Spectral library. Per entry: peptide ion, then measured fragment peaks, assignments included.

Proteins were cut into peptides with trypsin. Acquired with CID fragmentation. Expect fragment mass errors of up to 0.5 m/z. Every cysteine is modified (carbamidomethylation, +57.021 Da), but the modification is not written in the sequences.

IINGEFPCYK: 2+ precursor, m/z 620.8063
199.1 (12%) [a2]
227.2 (11%) [b2]
258.2 (4%)
301.1 (6%)
310.3 (5%) [y2]
341.3 (7%) [b3]
397.2 (4%)
414.2 (6%)
421.2 (4%)
448.2 (4%)
470.2 (6%) [y3]
476.3 (4%)
482.2 (3%)
484.3 (3%)
490.4 (8%)
527.2 (8%) [b5]
544.3 (4%)
567.3 (3%) [y4]
629.2 (4%)
656.4 (3%) [b6-H2O]
657.3 (9%) [b6-NH3]
674.4 (10%) [b6]
675.3 (3%) [b6 iso1]
714.3 (53%) [y5]
715.4 (14%) [y5 iso1]
721.0 (3%)
755.7 (4%)
756.5 (7%)
817.1 (4%)
827.5 (4%)
843.3 (12%) [y6]
844.3 (3%) [y6 iso1]
900.4 (30%) [y7]
901.4 (9%) [y7 iso1]
979.4 (3%)
997.4 (9%) [y8-NH3]
998.5 (4%) [y8-NH3 iso1]
1014.4 (100%) [y8]
1015.4 (44%) [y8 iso1]
1094.5 (4%) [b9]
Match probability: 0.99

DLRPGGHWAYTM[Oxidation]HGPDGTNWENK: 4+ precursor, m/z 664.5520
353.5 (44%)
367.4 (33%)
402.9 (27%)
446.5 (27%)
460.5 (64%) [b8(2+)]
494.6 (30%)
496.0 (87%) [b9(2+)]
504.6 (39%)
513.7 (25%) [b13(3+)]
530.9 (29%) [y9(2+)]
532.9 (74%) [b14(3+)]
577.4 (27%) [b10(2+)]
582.5 (20%)
694.6 (22%)
698.4 (26%)
701.6 (36%) [y12(2+) or b12(2+)]
733.5 (85%) [b7]
734.5 (37%) [b7 iso1]
751.7 (20%) [y13(2+) or y20-H2O(3+)]
752.5 (22%)
756.2 (37%) [b20(3+)]
758.2 (21%)
770.2 (46%) [b13(2+)]
793.6 (22%)
799.1 (36%)
801.6 (38%)
802.6 (21%)
833.7 (90%) [y14(2+)]
834.5 (29%)
837.2 (62%) [b22(3+)]
848.5 (41%) [y7]
849.5 (23%) [y7 iso1]
869.1 (100%) [y15(2+)]
870.1 (31%)
962.2 (52%) [y16(2+)]
963.2 (27%)
1040.7 (24%) [b19(2+)]
1060.5 (33%) [y9]
1061.6 (23%) [y9 iso1]
1117.5 (22%) [y10]
Match probability: 0.99